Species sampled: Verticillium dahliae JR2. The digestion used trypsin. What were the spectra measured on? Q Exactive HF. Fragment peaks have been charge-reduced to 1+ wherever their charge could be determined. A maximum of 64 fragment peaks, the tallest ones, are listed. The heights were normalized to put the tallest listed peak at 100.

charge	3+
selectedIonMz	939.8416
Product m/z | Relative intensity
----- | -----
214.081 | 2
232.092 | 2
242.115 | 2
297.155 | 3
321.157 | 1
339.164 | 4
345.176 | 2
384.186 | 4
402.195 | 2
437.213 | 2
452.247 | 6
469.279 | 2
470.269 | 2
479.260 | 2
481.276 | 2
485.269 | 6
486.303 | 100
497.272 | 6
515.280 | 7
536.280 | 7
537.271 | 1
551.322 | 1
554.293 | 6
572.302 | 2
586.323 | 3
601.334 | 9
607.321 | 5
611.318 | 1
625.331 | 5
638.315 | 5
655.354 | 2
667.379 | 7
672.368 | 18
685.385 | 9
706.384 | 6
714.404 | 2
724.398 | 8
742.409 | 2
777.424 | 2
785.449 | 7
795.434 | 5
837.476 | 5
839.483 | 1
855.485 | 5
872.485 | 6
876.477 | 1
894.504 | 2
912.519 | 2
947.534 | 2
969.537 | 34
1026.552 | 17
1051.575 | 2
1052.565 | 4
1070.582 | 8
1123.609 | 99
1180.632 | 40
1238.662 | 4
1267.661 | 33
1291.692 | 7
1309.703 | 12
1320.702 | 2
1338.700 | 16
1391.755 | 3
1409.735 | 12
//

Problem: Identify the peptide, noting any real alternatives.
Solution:
  SSGLGLGLGLGTGPAAVAASGPGPSLADPTLR: confident, 99%

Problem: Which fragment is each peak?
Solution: 214.08 b3-H2O; 232.09 b3; 242.12 int SGP; 297.16 int GPAA; 339.16 int PGPS; 345.18 b4; 384.19 b5-H2O; 402.20 b5; 452.25 int PGPSL; 469.28 y4-NH3; 481.28 int PAAVAA; 485.27 y9²⁺; 486.30 y4; 497.27 b6-H2O; 515.28 b6; 554.29 b7-H2O; 572.30 b7; 601.33 y5; 625.33 y13-H2O²⁺; 667.38 b8-H2O; 672.37 y6; 685.39 b8; 724.40 b9-H2O; 742.41 b9; 785.45 y7; 837.48 b10-H2O; 855.49 b10; 872.49 y8; 894.50 b11-H2O; 912.52 b11; 969.54 y9; 1026.55 y10; 1052.57 b13-H2O; 1070.58 b13; 1123.61 y11; 1180.63 y12; 1238.66 b15; 1267.66 y13; 1291.69 b16-H2O; 1309.70 b16; 1320.70 y14-H2O; 1338.70 y14; 1409.74 y15

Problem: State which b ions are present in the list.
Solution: b3, b4, b5, b6, b7, b8, b9, b10, b11, b13, b15 and b16.

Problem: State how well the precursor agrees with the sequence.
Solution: From the calculated m/z, 939.8417, an error of -0.1 ppm follows.

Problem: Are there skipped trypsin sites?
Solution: There are none.